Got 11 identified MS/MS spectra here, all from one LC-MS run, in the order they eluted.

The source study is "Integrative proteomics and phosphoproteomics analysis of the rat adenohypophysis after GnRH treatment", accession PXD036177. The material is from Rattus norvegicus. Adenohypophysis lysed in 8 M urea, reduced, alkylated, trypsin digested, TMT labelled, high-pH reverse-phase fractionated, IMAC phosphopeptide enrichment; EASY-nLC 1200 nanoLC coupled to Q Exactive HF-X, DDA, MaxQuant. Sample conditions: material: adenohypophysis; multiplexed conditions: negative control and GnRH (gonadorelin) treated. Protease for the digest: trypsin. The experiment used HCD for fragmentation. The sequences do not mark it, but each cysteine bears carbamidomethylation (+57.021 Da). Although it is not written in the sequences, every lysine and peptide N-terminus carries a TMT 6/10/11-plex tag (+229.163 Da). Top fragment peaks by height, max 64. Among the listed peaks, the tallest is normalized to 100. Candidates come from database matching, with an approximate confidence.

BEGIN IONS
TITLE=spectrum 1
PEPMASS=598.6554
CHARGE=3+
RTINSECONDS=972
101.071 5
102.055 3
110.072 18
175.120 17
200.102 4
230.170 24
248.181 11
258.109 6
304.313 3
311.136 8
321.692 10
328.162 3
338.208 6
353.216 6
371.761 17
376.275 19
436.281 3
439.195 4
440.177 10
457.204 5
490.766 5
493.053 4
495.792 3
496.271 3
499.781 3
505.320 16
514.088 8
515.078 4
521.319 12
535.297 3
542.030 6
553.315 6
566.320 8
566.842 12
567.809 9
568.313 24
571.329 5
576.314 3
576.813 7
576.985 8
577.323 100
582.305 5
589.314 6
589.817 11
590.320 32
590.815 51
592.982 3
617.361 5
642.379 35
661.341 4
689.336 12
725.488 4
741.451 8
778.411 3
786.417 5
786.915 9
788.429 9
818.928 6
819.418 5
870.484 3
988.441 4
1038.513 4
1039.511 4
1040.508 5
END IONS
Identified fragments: y_1+ +R (175.120), y_4++ +PLK (371.761), y_5++ +E (436.281), y_7++ +M(+15.99)S (553.315), b_4+ (689.336), y_4-NH3+ (725.488), y_7-CH4SO++ (521.319), b_7-CH4SO+ (988.441), a_4+ (661.341), prec-CH4SO+++ (577.323), prec-NH3+++ (592.982), Q immonium (101.071), E immonium (102.055), cleaved tag (230.170)
Best hit: SQEDM(+15.99)SEPLKR [90%]
Backbone bonds with an ion: 4 of 10; Source protein: CLIP-associating protein 2 (Clasp2, Q99JD4); Protein's organism: Rattus norvegicus; Order not fixed by the main ion series: S1-D4, M5-S6, P8-K10

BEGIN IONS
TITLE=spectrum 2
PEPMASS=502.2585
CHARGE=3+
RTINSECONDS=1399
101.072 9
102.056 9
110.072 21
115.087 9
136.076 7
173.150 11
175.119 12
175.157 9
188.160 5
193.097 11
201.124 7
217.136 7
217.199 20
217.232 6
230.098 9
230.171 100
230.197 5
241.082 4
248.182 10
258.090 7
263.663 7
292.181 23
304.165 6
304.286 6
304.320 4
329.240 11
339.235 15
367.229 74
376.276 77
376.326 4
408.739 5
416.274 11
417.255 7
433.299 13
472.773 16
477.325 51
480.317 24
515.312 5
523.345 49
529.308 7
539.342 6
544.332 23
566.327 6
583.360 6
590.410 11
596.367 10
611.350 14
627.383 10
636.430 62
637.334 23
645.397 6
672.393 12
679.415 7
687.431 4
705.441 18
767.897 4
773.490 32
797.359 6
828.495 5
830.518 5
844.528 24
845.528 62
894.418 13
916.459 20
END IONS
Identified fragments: y_1+ +R (175.119), y_5+ (637.334), y_6+ +C (797.359), y_7+ +P (894.418), b_1+ +H (367.229), b_3+ +PF (611.350), a_1+ (339.235), a_3+ (583.360), H immonium (110.072), Y immonium (136.076), cleaved tag (230.171)
Best hit: HPFPCPTTYR [98%]
Backbone bonds with an ion: 5 of 9; Source protein: NADPH--cytochrome P450 reductase (Por, P00388); Protein's organism: Rattus norvegicus; Order not fixed by the main ion series: P2-F3, P6-Y9

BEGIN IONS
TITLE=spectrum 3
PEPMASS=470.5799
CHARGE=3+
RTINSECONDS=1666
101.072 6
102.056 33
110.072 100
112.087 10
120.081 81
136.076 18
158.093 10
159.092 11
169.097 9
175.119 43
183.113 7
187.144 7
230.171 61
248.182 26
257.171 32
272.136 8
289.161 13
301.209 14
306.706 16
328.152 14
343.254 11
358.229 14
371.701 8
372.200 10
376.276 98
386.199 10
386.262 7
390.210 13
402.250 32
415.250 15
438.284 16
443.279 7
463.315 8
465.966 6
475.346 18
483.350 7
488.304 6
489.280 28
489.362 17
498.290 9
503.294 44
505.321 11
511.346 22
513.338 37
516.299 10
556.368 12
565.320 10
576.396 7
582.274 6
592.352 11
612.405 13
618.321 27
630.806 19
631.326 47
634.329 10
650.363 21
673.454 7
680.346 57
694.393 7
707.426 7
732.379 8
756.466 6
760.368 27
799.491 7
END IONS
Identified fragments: y_1+ +R (175.119), y_2+ +N (289.161), y_3+ +L (402.250), y_4+ +T (503.294), y_5+ +F (650.363), y_6++ +E (390.210), b_2+ +GA (358.229), b_3+ +G (415.250), b_4+ +T (516.299), b_5+ +D (631.326), b_6+ +E (760.368), y_1-NH3+ (158.093), y_2-NH3+ (272.136), b_4-H2O+ (498.290), a_4+ (488.304), a_6+ (732.379), E immonium (102.056), R-NH3 immonium (112.087), F immonium (120.081), cleaved tag (230.171)
Best hit: GAGTDEFTLNR [99%]
Backbone bonds with an ion: 9 of 10; Source protein: Annexin A3 (Anxa3, P14669); Protein's organism: Rattus norvegicus; Order not fixed by the main ion series: G1-A2

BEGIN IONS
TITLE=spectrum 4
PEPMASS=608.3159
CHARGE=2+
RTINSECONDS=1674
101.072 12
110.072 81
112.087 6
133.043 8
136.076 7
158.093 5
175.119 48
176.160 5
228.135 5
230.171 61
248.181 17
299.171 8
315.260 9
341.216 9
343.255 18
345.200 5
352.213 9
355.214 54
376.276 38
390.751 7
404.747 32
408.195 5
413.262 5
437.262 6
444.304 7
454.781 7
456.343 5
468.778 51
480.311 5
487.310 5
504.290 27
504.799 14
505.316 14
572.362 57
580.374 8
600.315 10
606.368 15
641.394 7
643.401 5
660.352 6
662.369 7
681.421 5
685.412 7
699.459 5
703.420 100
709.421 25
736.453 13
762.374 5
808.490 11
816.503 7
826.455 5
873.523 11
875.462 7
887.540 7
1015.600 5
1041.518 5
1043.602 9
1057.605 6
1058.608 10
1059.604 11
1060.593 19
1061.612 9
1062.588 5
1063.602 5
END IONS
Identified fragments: y_1+ +R (175.119), b_1+ +D (345.200), b_4+ +AVF (662.369), b_7+ +YTD (1041.518), y_1-NH3+ (158.093), a_3+ (487.310), R-NH3 immonium (112.087), Y immonium (136.076), cleaved tag (230.171)
Best hit: DAVFYTDR [90%]
Backbone bonds with an ion: 3 of 7; Order not fixed by the main ion series: A2-F4, Y5-D7

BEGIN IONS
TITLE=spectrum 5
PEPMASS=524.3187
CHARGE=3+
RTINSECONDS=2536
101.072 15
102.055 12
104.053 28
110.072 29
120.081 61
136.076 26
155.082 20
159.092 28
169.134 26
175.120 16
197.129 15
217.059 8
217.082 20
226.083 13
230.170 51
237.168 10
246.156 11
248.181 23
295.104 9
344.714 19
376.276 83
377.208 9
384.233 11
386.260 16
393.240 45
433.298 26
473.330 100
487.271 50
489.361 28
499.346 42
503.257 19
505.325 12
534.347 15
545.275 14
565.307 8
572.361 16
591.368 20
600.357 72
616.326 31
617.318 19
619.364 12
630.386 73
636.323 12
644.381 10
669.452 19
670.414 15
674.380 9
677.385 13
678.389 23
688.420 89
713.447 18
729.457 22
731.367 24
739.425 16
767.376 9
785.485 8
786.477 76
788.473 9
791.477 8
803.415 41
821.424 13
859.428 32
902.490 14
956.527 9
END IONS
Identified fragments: y_1+ +K (376.276), y_2+ +G (433.298), y_3+ +T (534.347), y_4+ +G (591.368), y_5+ +P (688.420), y_5++ (344.714), y_6++ +P (393.240), b_2+ +GV (386.260), b_3+ +L (499.346), b_4+ +M (630.386), b_5+ +V (729.457), b_6+ +G (786.477), y_5-H2O+ (670.414), y_6-H2O++ (384.233), M immonium (104.053), cleaved tag (230.170)
Best hit: GVLMVGPPGTGK [99%]
Backbone bonds with an ion: 10 of 11; Order not fixed by the main ion series: G1-V2
Looks chimeric with: EQLIQDLQEAR (3+, m/z 524.63): y_1+ (175.120), y_2+ (246.156), b_2+ (487.271), y_4+ (503.257), b_3+ (600.357), b_4+ (713.447), y_6+ (731.367), y_7+ (859.428), b_6+ (956.527)

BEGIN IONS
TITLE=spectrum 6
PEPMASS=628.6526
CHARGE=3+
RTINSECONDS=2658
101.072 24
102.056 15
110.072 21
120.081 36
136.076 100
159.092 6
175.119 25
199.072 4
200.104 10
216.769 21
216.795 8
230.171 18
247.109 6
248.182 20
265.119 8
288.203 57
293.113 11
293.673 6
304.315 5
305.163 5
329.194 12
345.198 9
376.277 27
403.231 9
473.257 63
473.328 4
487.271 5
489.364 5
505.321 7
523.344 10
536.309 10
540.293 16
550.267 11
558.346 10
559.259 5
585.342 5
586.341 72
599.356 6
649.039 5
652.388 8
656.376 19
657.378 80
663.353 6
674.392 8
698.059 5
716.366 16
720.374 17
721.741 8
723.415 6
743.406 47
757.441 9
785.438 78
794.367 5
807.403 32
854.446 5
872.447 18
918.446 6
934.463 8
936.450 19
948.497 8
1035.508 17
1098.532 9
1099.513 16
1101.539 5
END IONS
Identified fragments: y_1+ +R (175.119), y_2+ +L (288.203), y_3+ +D (403.231), y_4+ +M(+15.99) (550.267), y_5+ +L (663.353), y_6+ +G (720.374), y_7+ +S (807.403), y_8+ +E (936.450), y_9+ +Y (1099.513), b_1+ +D (345.198), b_2+ +Q (473.257), b_3+ +L (586.341), b_4+ +A (657.378), b_5+ +Q (785.438), b_6+ +Y (948.497), y_5-CH4SO+ (599.356), y_6-CH4SO+ (656.376), y_7-CH4SO+ (743.406), y_8-CH4SO+ (872.447), y_8-H2O+ (918.446), y_9-CH4SO+ (1035.508), a_3+ (558.346), a_5+ (757.441), int. AQ (200.104), int. YE-CO (265.119), int. YE (293.113), Q immonium (101.072), E immonium (102.056), Y immonium (136.076), cleaved tag (230.171)
Best hit: DQLAQYESGLM(+15.99)DLR [99%]
Backbone bonds with an ion: 13 of 13; Source protein: Laminin subunit alpha-5 (Lama5, F1MAN8); Protein's organism: Rattus norvegicus; Order not fixed by the main ion series: none

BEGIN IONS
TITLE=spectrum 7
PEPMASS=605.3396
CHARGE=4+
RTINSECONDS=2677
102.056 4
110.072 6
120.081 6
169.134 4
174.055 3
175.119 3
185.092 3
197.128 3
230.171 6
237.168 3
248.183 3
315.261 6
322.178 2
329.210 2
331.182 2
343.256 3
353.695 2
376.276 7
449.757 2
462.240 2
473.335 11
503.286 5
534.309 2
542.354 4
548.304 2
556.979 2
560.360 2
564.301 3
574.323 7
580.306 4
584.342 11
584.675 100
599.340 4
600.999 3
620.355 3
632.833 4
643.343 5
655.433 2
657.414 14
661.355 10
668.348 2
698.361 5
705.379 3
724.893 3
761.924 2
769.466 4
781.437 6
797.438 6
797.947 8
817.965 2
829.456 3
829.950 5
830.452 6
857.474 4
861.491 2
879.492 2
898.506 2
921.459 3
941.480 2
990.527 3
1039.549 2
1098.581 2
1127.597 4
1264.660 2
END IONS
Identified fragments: y_1+ +R (175.119), y_5+ (620.355), y_7+ +QL (861.491), y_8+ +E (990.527), y_9+ +H (1127.597), y_9++ (564.301), y_10+ +H (1264.660), y_10++ (632.833), y_11++ +A (668.348), y_12++ +L (724.893), y_13++ +L (781.437), y_15++ +PV (879.492), b_1+ +L (343.256), b_2+ +C (503.286), b_3+ +A (574.323), b_4+ +S (661.355), b_6+ +PV (857.474), b_4-H2O+ (643.343), a_1+ (315.261), E immonium (102.056), H immonium (110.072), F immonium (120.081), cleaved tag (230.171)
Best hit: LCASPVLLAHHEQLFQVAR [99%]
Backbone bonds with an ion: 13 of 18; Source protein: Proline dehydrogenase (Prodh, F1MAR6); Protein's organism: Rattus norvegicus; Order not fixed by the main ion series: P5-V6, Q13-L14, F15-A18

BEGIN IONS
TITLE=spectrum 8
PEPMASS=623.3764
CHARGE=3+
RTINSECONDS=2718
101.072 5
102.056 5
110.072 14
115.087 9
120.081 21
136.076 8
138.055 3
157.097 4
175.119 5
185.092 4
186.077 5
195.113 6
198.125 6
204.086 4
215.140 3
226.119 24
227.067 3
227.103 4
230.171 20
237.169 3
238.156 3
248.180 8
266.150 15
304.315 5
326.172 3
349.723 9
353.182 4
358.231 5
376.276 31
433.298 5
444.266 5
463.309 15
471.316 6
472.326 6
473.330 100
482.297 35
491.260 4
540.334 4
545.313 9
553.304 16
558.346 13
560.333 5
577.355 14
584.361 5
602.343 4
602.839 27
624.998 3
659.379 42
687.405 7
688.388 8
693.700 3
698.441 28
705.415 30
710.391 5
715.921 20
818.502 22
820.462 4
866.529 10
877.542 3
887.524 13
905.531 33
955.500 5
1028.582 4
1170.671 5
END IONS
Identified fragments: y_1+ +K (376.276), y_2+ +P (473.330), y_2++ (237.169), y_4+ +PQ (698.441), y_4++ (349.723), y_6+ +PA (866.529), y_7++ +P (482.297), b_1+ +Q (358.231), b_2+ +L (471.316), b_3+ +S (558.346), b_4+ +F (705.415), b_5+ +I (818.502), b_6+ +S (905.531), b_9+ +PPA (1170.671), y_3-NH3+ (584.361), b_3-H2O+ (540.334), b_4-H2O+ (687.405), b_4-NH3+ (688.388), b_6-H2O+ (887.524), a_6+ (877.542), int. SP-CO (157.097), int. SP (185.092), int. PP (195.113), int. PQ-CO (198.125), int. PQ (226.119), int. PPA (266.150), int. SPPA (353.182), int. PPAPQ (491.260), Q immonium (101.072), F immonium (120.081), cleaved tag (230.171)
Best hit: QLSFISPPAPQPK [99%]
Backbone bonds with an ion: 10 of 12; Source protein: U4/U6 small nuclear ribonucleoprotein Prp3 (Prpf3, A0A8I6GK69); Protein's organism: Rattus norvegicus; Order not fixed by the main ion series: P8-A9, P10-Q11

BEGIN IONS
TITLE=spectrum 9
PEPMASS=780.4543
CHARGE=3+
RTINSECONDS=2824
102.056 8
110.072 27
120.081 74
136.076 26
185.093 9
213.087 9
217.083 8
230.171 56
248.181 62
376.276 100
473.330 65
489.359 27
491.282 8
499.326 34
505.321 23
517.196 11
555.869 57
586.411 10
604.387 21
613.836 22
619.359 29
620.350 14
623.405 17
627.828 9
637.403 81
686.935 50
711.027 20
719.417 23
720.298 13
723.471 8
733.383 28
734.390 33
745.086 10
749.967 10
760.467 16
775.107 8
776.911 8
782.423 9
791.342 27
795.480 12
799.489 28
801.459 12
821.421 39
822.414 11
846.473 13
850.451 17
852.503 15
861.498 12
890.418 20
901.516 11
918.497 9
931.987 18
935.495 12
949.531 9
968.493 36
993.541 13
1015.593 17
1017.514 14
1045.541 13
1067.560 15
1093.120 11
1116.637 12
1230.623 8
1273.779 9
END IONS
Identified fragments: y_1+ +K (376.276), y_2+ +E (505.321), y_3+ +N (619.359), b_5++ (499.326), b_6++ +L (555.869), b_7+ +Y (1273.779), b_7++ (637.403), b_8++ +V (686.935), b_9++ +F (760.467), b_10-NH3++ (795.480), b_11-NH3++ (852.503), E immonium (102.056), F immonium (120.081), Y immonium (136.076), cleaved tag (230.171)
Best hit: EKPLALYVFSNNEK [90%]
Backbone bonds with an ion: 8 of 13; Source protein: Aldehyde dehydrogenase, dimeric NADP-preferring (Aldh3a1, P11883); Protein's organism: Rattus norvegicus; Order not fixed by the main ion series: E1-A5, S10-N11

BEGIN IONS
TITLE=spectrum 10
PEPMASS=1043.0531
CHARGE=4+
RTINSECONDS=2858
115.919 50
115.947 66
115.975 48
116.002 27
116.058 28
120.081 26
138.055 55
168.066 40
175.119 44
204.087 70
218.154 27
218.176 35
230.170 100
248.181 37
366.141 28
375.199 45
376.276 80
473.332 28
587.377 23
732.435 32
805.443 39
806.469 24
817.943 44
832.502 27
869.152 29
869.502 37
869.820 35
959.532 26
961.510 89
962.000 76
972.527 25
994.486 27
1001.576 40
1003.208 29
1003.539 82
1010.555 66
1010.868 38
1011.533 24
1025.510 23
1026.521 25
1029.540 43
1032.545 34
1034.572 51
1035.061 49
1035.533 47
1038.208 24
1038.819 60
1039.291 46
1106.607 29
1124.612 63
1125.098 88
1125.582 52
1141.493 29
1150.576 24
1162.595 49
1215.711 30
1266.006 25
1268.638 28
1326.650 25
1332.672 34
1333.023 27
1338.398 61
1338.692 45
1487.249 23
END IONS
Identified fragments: y_1+ +R (175.119), y_3+ +AE (375.199), y_11+ (1141.493), y_17++ (961.510), y_25+++ (1003.208), b_9+ (1162.595), b_11++ +KD (817.943), b_14++ +VAI (959.532), b_17++ +TND (1124.612), b_18+++ +K (869.152), F immonium (120.081), cleaved tag (230.170), y_25+++ isotope (1003.539)
Best hit: ANLEAFTADKDVAITNDKPAAAIGMAGSFTDAER [90%]
Backbone bonds with an ion: 8 of 33; Source protein: Kinesin-1 heavy chain (Kif5b, Q2PQA9); Protein's organism: Rattus norvegicus; Order not fixed by the main ion series: A1-D9, K10-D11, V12-I14, T15-D17, P19-I23, G24-D31, A32-E33

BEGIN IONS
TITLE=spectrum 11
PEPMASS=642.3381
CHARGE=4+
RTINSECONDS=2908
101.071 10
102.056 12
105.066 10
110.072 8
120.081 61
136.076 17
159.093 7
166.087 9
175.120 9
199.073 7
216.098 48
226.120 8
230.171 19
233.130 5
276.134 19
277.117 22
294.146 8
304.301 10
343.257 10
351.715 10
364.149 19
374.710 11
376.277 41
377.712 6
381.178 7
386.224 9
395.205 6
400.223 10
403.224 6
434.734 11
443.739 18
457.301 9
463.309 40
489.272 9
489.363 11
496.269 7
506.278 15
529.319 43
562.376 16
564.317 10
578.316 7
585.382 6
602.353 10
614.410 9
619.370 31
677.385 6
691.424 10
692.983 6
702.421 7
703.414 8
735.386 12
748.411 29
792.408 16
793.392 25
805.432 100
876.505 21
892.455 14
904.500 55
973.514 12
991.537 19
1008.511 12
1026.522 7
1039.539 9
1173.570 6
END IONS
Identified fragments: y_1+ +K (376.277), y_2+ +S (463.309), y_3+ +V (562.376), y_4+ +E (691.424), b_2+ +QV (457.301), b_4+ +YD (735.386), b_5+ +G (792.408), b_7+ +FS (1026.522), b_8+ +F (1173.570), y_7-NH3+ (991.537), y_7-NH3++ (496.269), y_13-H2O++ (805.432), b_3-H2O+ (602.353), b_7-H2O+ (1008.511), Q immonium (101.071), E immonium (102.056), F immonium (120.081), Y immonium (136.076), cleaved tag (230.171)
Best hit: QVYDGFSFIGNTGPYEVSK [99%]
Backbone bonds with an ion: 9 of 18; Source protein: Translin-associated protein X (Tsnax, Q9JHB5); Protein's organism: Rattus norvegicus; Order not fixed by the main ion series: Q1-V2, Y3-D4, F6-S7, I9-Y15